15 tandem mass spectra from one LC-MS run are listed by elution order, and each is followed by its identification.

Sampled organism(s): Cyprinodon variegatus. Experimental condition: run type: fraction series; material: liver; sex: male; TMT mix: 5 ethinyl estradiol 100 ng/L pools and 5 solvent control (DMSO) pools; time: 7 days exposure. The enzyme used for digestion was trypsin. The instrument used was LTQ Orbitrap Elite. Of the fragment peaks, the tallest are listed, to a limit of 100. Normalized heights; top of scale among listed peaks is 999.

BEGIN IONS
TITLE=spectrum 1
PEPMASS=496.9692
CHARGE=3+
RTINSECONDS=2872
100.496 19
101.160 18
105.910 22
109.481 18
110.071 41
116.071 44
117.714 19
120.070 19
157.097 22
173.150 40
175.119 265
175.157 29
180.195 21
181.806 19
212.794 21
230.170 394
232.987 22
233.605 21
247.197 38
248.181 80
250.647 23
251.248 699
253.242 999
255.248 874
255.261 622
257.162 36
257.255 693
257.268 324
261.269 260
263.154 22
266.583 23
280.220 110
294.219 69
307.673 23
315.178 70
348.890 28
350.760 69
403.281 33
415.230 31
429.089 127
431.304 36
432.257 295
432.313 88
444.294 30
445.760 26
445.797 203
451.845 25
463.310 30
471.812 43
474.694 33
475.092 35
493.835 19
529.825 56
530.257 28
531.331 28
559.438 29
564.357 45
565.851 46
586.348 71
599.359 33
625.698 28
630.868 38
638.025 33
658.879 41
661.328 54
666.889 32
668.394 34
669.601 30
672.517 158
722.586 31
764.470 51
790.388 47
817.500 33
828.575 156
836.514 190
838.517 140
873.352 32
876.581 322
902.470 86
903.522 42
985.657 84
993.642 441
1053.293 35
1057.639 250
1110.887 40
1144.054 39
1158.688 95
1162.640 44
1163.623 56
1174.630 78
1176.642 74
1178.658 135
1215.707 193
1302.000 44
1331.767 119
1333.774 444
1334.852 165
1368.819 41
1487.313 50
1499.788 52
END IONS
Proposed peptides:
  [TMT6plex]-K[TMT6plex]IQNDTGVR	high, 99%
Matched peaks: 175.119 [y1]; 230.170 [tag ion]; 257.162 [y2-NH3]; 294.219 [b1++]; 350.760 [b2++]; 415.230 [y4-NH3]; 432.257 [y4]; 471.812 [b4++]; 530.257 [y5-NH3]; 559.438 [a1]; 599.359 [b7-H2O++]; 661.328 [y6]; 672.517 [a2]; 828.575 [b3]; 902.470 [y8]; 1057.639 [b5]; 1158.688 [b6]; 1215.707 [b7]

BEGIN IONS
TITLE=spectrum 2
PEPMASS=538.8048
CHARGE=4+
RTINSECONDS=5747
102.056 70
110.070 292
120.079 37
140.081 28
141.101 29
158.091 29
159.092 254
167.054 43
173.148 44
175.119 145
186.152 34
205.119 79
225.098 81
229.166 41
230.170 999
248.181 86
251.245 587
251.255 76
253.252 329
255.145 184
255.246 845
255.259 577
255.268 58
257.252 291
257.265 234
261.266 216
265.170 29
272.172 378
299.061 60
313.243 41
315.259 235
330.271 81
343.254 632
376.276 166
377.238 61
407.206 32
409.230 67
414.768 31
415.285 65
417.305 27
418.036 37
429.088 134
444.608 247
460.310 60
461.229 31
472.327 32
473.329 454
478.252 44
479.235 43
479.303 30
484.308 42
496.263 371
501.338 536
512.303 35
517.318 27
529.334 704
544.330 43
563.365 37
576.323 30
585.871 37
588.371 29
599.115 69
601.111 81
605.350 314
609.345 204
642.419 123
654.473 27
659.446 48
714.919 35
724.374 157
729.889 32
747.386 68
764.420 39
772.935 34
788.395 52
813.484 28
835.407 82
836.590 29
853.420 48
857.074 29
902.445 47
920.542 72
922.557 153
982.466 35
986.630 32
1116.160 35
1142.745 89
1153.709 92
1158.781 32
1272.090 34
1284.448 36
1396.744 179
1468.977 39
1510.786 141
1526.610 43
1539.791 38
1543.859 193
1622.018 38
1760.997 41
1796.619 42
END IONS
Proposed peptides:
  [TMT6plex]-LWLNGK[TMT6plex]EEDISHPR	high, 99%
Matched peaks: 102.056 [imm E]; 110.070 [imm H]; 158.091 [y1-NH3]; 159.092 [imm W]; 175.119 [y1]; 205.119 [y3++]; 225.098 [int(SH)]; 230.170 [tag ion]; 255.145 [y2-NH3]; 272.172 [y2]; 315.259 [a1]; 343.254 [b1]; 409.230 [y3]; 415.285 [int(GK[TMT6plex])]; 478.252 [y4-H2O]; 479.235 [y4-NH3]; 496.263 [y4]; 501.338 [a2]; 529.334 [b2]; 544.330 [int(GK[TMT6plex]E)]; 585.871 [b6++]; 609.345 [y5]; 642.419 [b3]; 714.919 [b8++]; 724.374 [y6]; 747.386 [y11-NH3++]; 813.484 [b5]; 835.407 [y7-H2O]; 853.420 [y7]; 982.466 [y8]; 1153.709 [b6-NH3]; 1396.744 [y10]; 1510.786 [y11]; 1543.859 [b9]

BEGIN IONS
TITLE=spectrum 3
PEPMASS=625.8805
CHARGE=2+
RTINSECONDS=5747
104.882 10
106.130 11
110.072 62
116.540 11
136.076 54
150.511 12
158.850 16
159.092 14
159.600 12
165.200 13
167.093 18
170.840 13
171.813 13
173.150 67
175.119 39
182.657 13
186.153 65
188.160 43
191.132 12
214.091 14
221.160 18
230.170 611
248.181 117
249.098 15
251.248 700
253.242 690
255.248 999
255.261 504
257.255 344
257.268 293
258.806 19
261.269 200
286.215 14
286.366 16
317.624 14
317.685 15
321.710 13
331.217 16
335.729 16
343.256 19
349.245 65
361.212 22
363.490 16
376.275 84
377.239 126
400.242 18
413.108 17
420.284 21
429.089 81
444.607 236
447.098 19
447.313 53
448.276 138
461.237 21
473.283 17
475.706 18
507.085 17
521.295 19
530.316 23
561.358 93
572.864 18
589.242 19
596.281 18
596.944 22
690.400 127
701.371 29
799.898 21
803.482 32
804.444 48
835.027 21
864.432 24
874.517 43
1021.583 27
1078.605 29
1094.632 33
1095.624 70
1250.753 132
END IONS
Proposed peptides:
  [TMT6plex]-FAIENAK[TMT6plex]	fairly high, 90%
Matched peaks: 230.170 [tag ion]; 349.245 [a1]; 376.275 [y1]; 377.239 [b1]; 420.284 [a2]; 447.313 [y2]; 448.276 [b2]; 561.358 [b3]; 690.400 [b4]; 803.482 [y5]; 804.444 [b5]; 874.517 [y6]; 1250.753 [prec]

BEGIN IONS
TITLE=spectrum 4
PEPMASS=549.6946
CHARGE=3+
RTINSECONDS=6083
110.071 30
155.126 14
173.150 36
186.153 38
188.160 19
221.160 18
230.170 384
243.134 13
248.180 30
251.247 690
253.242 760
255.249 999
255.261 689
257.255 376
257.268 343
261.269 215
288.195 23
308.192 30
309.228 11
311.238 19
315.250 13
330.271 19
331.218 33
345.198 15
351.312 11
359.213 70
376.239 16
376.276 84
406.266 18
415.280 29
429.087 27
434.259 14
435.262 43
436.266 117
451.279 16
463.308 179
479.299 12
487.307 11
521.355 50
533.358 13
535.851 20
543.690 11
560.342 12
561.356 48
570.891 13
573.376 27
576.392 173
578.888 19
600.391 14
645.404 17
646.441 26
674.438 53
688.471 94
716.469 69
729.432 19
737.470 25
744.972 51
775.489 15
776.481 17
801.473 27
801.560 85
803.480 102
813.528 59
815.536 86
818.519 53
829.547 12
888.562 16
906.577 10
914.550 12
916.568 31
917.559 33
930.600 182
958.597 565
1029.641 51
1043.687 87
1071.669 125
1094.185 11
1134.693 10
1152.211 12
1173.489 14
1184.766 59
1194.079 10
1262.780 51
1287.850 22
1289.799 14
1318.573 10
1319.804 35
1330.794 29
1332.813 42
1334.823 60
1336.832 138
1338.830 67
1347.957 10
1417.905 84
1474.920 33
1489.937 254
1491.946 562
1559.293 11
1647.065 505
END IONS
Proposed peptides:
  [TMT6plex]-EK[TMT6plex]LEILSK[TMT6plex]	high, 99%
Matched peaks: 230.170 [tag ion]; 331.218 [a1]; 359.213 [b1]; 376.276 [y1]; 415.280 [b3++]; 463.308 [y2]; 543.690 [prec-H2O+++]; 576.392 [y3]; 688.471 [a2]; 716.469 [b2]; 801.560 [a3]; 818.519 [y5]; 829.547 [b3]; 930.600 [a4]; 958.597 [b4]; 1184.766 [b6]; 1647.065 [prec]

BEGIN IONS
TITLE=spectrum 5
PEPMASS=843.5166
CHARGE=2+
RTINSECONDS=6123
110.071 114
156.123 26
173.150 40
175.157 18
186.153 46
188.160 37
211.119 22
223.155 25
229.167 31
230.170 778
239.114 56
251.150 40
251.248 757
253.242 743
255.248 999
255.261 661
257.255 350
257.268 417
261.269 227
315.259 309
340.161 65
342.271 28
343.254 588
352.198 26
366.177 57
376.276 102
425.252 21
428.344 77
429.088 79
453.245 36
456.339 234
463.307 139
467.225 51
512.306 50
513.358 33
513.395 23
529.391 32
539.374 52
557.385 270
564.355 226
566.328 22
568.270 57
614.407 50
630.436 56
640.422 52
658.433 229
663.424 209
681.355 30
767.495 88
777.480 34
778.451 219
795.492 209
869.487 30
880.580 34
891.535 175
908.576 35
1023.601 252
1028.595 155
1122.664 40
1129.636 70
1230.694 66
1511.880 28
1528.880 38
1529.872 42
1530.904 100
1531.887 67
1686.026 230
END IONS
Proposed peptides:
  [TMT6plex]-LITTHLDVTSK[TMT6plex]	high, 99%
Matched peaks: 110.071 [imm H]; 230.170 [tag ion]; 315.259 [a1]; 340.161 [int(TTH)]; 343.254 [b1]; 352.198 [int(THL)]; 366.177 [int(HLD)]; 376.276 [y1]; 428.344 [a2]; 453.245 [int(ITTH)]; 456.339 [b2]; 463.307 [y2]; 467.225 [int(THLD)]; 512.306 [b7++]; 529.391 [a3]; 539.374 [b3-H2O]; 557.385 [b3]; 564.355 [y3]; 630.436 [a4]; 640.422 [b4-H2O]; 658.433 [b4]; 663.424 [y4]; 767.495 [a5]; 777.480 [b5-H2O]; 778.451 [y5]; 795.492 [b5]; 880.580 [a6]; 891.535 [y6]; 908.576 [b6]; 1023.601 [b7]; 1028.595 [y7]; 1122.664 [b8]; 1129.636 [y8]; 1230.694 [y9]; 1686.026 [prec]

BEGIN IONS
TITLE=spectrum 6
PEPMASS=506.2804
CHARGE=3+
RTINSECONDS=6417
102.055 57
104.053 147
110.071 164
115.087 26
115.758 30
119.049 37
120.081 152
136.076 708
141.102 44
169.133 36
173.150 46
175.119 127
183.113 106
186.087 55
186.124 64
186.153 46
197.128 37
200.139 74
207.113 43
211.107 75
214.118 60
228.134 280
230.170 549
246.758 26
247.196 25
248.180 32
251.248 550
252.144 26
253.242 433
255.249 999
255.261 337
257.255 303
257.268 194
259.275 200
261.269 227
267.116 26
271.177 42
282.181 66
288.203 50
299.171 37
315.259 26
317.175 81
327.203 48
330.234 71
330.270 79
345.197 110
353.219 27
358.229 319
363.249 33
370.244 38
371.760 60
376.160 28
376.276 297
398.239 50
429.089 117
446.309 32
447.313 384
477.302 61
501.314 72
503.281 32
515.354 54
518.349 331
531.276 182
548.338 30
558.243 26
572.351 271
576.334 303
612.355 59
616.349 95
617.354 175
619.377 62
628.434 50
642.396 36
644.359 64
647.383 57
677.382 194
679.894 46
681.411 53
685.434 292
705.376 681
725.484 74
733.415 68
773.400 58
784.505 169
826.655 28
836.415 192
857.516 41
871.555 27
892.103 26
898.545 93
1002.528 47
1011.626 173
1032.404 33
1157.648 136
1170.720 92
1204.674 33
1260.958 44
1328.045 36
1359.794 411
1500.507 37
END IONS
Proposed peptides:
  [TMT6plex]-QFAEMYAAK[TMT6plex]	high, 99%
Matched peaks: 102.055 [imm E]; 104.053 [imm M]; 120.081 [imm F]; 136.076 [imm Y]; 230.170 [tag ion]; 330.234 [a1]; 358.229 [b1]; 376.276 [y1]; 447.313 [y2]; 477.302 [a2]; 518.349 [y3]; 548.338 [a3]; 576.334 [b3]; 677.382 [a4]; 681.411 [y4]; 705.376 [b4]; 836.415 [b5]

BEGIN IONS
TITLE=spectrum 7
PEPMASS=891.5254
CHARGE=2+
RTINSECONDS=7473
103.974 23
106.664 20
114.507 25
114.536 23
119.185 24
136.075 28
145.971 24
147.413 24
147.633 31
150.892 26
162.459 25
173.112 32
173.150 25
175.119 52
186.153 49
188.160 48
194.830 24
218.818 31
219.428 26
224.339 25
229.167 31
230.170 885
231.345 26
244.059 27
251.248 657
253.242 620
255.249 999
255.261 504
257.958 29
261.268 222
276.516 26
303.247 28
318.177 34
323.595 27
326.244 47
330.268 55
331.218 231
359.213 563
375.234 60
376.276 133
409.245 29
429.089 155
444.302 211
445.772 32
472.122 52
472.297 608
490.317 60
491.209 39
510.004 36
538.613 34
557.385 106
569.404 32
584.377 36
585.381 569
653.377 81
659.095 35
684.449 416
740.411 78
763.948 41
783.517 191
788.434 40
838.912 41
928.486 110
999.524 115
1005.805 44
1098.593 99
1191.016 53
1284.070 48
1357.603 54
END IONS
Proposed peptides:
  [TMT6plex]-ELIVVATSSYNK[TMT6plex]	high, 99%
Matched peaks: 136.075 [imm Y]; 230.170 [tag ion]; 326.244 [int(LIV)]; 331.218 [a1]; 359.213 [b1]; 376.276 [y1]; 444.302 [a2]; 472.297 [b2]; 490.317 [y2]; 557.385 [a3]; 585.381 [b3]; 653.377 [y3]; 684.449 [b4]; 740.411 [y4]; 783.517 [b5]; 928.486 [y6]; 999.524 [y7]; 1098.593 [y8]

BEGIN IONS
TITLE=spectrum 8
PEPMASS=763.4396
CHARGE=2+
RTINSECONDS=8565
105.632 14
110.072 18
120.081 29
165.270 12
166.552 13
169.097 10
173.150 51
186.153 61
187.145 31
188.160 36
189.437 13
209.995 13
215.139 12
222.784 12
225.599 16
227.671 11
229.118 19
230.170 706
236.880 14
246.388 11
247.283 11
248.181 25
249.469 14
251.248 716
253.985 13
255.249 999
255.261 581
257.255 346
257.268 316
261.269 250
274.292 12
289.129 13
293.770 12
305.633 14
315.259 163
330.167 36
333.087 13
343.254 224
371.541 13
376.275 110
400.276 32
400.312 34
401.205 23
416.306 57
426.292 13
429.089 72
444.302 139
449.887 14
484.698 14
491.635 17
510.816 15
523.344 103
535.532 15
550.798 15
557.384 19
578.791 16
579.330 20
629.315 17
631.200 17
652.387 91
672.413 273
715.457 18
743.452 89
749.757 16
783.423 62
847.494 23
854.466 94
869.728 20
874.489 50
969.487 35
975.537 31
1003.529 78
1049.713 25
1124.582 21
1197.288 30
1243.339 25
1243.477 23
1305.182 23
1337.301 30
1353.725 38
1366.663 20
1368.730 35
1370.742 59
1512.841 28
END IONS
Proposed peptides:
  [TMT6plex]-LTIDAMEFK[TMT6plex]	high, 99%
Matched peaks: 120.081 [imm F]; 230.170 [tag ion]; 315.259 [a1]; 330.167 [int(TID)]; 343.254 [b1]; 376.275 [y1]; 401.205 [int(TIDA)]; 416.306 [a2]; 426.292 [b2-H2O]; 444.302 [b2]; 523.344 [y2]; 557.384 [b3]; 652.387 [y3]; 672.413 [b4]; 715.457 [a5]; 743.452 [b5]; 783.423 [y4]; 854.466 [y5]; 874.489 [b6]; 969.487 [y6]; 975.537 [a7]; 1003.529 [b7]

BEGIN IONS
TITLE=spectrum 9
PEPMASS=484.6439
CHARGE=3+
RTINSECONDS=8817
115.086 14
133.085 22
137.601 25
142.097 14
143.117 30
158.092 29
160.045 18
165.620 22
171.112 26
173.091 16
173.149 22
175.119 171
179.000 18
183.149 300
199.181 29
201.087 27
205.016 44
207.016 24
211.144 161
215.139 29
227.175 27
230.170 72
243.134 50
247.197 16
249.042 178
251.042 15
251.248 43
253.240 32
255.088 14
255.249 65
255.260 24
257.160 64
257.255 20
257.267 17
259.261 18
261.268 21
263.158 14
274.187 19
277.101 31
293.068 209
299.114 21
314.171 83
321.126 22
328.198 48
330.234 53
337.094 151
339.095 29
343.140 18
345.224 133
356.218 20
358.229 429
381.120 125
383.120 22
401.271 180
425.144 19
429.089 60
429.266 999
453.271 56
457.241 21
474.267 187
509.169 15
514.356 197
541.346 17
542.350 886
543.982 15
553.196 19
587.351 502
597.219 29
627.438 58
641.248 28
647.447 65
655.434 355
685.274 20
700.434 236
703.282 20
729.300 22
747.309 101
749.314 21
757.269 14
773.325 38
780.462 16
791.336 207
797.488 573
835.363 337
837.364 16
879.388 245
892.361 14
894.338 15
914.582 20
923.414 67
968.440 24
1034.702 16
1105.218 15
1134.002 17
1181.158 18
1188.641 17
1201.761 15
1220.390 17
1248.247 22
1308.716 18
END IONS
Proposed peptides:
  [TMT6plex]-QALIPIIEAVR	high, 99%
Matched peaks: 143.117 [int(AV-CO)]; 158.092 [y1-NH3]; 171.112 [int(AV)]; 173.091 [int(EA-CO)]; 175.119 [y1]; 183.149 [int(IP-CO)]; 199.181 [int(LI-CO)]; 201.087 [int(EA)]; 211.144 [int(IP)]; 215.139 [int(IE-CO)]; 227.175 [int(LI)]; 230.170 [tag ion]; 243.134 [int(IE)]; 257.160 [y2-NH3]; 274.187 [y2]; 314.171 [int(IEA)]; 328.198 [y3-NH3]; 330.234 [a1]; 345.224 [y3]; 356.218 [int(IIE)]; 358.229 [b1]; 401.271 [a2]; 429.266 [b2]; 453.271 [int(PIIE)]; 457.241 [y4-NH3]; 474.267 [y4]; 514.356 [a3]; 542.350 [b3]; 587.351 [y5]; 627.438 [a4]; 655.434 [b4]; 700.434 [y6]; 780.462 [y7-NH3]; 797.488 [y7]

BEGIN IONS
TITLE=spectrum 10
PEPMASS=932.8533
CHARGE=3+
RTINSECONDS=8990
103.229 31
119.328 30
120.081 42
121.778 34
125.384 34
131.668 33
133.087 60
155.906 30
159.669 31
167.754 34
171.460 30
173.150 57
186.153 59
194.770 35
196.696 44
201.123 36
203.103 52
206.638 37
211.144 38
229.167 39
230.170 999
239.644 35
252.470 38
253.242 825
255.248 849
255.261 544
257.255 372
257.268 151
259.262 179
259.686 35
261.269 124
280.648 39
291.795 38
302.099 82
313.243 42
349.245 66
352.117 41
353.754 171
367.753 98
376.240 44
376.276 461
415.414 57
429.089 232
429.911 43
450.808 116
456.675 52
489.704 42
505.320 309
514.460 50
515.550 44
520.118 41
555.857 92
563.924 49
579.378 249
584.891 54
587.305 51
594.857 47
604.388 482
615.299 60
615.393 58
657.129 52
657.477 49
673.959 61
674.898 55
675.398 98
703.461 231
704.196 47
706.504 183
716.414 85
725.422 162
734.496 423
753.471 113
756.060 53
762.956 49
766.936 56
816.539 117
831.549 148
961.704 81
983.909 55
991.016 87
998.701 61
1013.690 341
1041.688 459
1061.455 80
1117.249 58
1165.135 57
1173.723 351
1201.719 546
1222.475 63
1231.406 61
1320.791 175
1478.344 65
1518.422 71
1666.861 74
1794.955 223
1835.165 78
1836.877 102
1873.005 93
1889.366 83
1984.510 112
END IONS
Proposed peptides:
  [TMT6plex]-FK[TMT6plex]PPLC[Carbamidomethyl]FTTEDADLVVEK[TMT6plex]	high, 99%
Matched peaks: 120.081 [imm F]; 230.170 [tag ion]; 302.099 [int(DAD)]; 349.245 [a1]; 367.753 [b2++]; 376.276 [y1]; 505.320 [y2]; 604.388 [y3]; 615.299 [int(PPLC[Carbamidomethyl]F)]; 674.898 [b7++]; 703.461 [y4]; 706.504 [a2]; 716.414 [b8-H2O++]; 725.422 [b8++]; 734.496 [b2]; 766.936 [b9-H2O++]; 816.539 [y5]; 831.549 [b3]; 991.016 [b13++]; 1013.690 [a5]; 1041.688 [b5]; 1173.723 [a6]; 1201.719 [b6]; 1794.955 [b11]

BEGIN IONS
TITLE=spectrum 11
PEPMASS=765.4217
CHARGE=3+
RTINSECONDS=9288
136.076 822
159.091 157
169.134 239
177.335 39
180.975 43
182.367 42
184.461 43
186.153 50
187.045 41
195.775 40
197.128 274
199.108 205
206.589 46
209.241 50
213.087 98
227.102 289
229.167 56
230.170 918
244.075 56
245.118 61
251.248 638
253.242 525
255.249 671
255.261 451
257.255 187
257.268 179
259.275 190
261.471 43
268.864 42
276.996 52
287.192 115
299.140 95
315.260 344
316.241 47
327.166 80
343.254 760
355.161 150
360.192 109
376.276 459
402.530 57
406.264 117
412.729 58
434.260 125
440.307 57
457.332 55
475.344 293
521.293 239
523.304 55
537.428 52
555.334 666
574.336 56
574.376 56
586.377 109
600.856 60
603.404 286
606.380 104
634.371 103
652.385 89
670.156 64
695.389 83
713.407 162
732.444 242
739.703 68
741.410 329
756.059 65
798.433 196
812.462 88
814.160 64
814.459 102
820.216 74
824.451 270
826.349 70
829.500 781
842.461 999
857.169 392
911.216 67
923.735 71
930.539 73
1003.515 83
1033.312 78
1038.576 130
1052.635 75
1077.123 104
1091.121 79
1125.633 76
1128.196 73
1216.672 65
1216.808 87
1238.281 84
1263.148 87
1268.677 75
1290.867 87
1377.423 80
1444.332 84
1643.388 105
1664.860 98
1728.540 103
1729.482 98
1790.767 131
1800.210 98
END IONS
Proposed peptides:
  [TMT6plex]-IPDWTPVYYTPEQVK[TMT6plex]	high, 99%
Matched peaks: 136.076 [imm Y]; 159.091 [imm W]; 230.170 [tag ion]; 315.260 [a1]; 343.254 [b1]; 355.161 [int(PEQ)]; 360.192 [int(PVY)]; 376.276 [y1]; 440.307 [b2]; 457.332 [y2-H2O]; 475.344 [y2]; 555.334 [b3]; 586.377 [y3-NH3]; 603.404 [y3]; 732.444 [y4]; 741.410 [b4]; 824.451 [b5-H2O]; 829.500 [y5]; 842.461 [b5]; 930.539 [y6]; 1038.576 [b7]

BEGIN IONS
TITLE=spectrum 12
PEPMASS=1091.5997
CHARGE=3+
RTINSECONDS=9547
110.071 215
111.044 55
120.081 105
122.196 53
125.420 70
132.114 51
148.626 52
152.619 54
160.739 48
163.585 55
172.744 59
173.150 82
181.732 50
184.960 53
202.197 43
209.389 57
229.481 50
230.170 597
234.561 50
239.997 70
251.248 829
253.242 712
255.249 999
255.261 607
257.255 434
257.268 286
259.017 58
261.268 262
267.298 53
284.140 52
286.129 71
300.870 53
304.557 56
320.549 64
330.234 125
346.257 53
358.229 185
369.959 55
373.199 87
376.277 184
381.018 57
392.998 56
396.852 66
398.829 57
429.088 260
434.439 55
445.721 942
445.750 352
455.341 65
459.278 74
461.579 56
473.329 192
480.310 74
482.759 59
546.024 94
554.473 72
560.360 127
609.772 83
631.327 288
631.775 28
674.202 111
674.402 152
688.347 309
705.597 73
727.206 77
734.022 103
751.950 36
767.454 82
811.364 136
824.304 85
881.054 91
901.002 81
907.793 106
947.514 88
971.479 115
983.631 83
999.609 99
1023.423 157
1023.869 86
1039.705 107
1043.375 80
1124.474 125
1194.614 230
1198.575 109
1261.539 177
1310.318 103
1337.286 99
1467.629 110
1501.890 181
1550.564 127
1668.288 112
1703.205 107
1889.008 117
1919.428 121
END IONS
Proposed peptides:
  [TMT6plex]-QTGDGPWFQVPTLDK[TMT6plex]ELIDNSPK[TMT6plex]	fairly high, 90%
Matched peaks: 120.081 [imm F]; 230.170 [tag ion]; 330.234 [a1]; 358.229 [b1]; 376.277 [y1]; 459.278 [b2]; 473.329 [y2]; 560.360 [y3]; 631.327 [b4]; 674.402 [y4]; 688.347 [b5]; 971.479 [b7]; 1501.890 [y9]

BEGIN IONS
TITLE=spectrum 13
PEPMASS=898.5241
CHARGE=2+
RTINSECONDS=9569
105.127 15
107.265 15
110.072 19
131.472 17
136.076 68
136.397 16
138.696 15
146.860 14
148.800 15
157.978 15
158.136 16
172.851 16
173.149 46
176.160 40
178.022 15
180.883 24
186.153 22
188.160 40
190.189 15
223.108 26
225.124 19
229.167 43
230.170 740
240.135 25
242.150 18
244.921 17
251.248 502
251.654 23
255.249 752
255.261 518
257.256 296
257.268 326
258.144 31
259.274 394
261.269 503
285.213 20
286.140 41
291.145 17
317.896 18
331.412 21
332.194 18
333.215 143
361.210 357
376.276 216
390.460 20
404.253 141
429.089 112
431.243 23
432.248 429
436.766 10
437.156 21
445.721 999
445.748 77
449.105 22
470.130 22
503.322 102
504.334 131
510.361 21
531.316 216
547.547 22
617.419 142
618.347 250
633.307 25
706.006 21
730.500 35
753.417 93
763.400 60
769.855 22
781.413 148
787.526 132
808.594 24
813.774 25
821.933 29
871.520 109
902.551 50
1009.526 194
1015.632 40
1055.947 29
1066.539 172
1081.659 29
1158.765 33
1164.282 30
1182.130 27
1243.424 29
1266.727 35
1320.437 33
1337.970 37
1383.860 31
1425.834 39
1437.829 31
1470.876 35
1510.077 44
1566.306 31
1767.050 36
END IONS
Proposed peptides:
  [TMT6plex]-MAVSYIDGILQK[TMT6plex]	high, 99%
Matched peaks: 136.076 [imm Y]; 230.170 [tag ion]; 240.135 [int(AVS-H2O)]; 258.144 [int(AVS)]; 286.140 [int(IDG)]; 333.215 [a1]; 361.210 [b1]; 376.276 [y1]; 404.253 [a2]; 432.248 [b2]; 503.322 [a3]; 504.334 [y2]; 531.316 [b3]; 617.419 [y3]; 618.347 [b4]; 730.500 [y4]; 753.417 [a5]; 763.400 [b5-H2O]; 781.413 [b5]; 787.526 [y5]; 902.551 [y6]; 1009.526 [b7]; 1015.632 [y7]; 1066.539 [b8]

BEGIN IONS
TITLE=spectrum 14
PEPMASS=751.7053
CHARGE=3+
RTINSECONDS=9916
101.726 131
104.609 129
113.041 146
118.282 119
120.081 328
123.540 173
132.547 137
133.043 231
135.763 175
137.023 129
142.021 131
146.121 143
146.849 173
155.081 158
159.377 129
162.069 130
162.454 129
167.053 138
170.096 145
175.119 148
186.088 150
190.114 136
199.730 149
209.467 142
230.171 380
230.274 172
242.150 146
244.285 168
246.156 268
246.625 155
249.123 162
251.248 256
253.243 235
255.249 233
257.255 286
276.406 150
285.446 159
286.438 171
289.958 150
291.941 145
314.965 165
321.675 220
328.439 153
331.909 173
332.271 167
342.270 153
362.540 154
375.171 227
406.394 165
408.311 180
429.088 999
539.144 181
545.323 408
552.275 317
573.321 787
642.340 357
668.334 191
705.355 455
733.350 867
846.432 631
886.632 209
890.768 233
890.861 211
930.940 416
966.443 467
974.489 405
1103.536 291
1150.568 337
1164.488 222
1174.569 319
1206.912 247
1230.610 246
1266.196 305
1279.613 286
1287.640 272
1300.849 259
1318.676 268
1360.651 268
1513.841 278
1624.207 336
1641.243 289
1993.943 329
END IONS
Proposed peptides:
  [TMT6plex]-NTQC[Carbamidomethyl]LQEALQMANEFAR	high, 99%
Matched peaks: 120.081 [imm F]; 133.043 [imm C(cam)]; 175.119 [y1]; 230.171 [tag ion]; 246.156 [y2]; 545.323 [a3]; 573.321 [b3]; 705.355 [a4]; 733.350 [b4]; 846.432 [b5]; 966.443 [y8]; 974.489 [b6]; 1103.536 [b7]; 1150.568 [y10]; 1174.569 [b8]; 1279.613 [y11]; 1287.640 [b9]

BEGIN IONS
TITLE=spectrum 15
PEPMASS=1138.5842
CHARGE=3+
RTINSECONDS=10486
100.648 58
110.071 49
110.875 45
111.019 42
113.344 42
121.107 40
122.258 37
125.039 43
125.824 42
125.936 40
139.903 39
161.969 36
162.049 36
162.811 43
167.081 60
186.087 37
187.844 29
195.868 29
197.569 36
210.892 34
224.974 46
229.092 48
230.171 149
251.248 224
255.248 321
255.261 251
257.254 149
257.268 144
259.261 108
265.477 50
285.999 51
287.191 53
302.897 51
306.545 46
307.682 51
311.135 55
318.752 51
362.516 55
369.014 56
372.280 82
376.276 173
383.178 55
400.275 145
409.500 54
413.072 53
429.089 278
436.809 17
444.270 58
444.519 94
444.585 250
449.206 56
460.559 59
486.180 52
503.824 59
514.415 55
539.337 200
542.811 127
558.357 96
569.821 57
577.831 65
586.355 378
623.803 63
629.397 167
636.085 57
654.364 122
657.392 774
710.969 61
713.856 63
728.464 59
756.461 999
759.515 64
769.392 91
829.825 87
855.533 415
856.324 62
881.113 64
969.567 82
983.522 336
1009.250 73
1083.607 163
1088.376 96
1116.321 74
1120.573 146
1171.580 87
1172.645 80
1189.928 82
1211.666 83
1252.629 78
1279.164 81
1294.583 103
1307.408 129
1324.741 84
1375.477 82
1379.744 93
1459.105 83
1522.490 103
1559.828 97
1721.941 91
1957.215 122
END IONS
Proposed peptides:
  [TMT6plex]-GLWAVVNNAGIAVPSGPC[Carbamidomethyl]DWHTLDDYK[TMT6plex]	high, 99%
Matched peaks: 110.071 [imm H]; 186.087 [int(NA)]; 229.092 [int(NN)]; 230.171 [tag ion]; 287.191 [b1]; 372.280 [a2]; 376.276 [y1]; 400.275 [b2]; 539.337 [y2]; 558.357 [a3]; 586.355 [b3]; 629.397 [a4]; 654.364 [y3]; 657.392 [b4]; 728.464 [a5]; 756.461 [b5]; 769.392 [y4]; 855.533 [b6]; 969.567 [b7]; 983.522 [y6]; 1083.607 [b8]; 1120.573 [y7]; 1211.666 [b10]; 1324.741 [b11]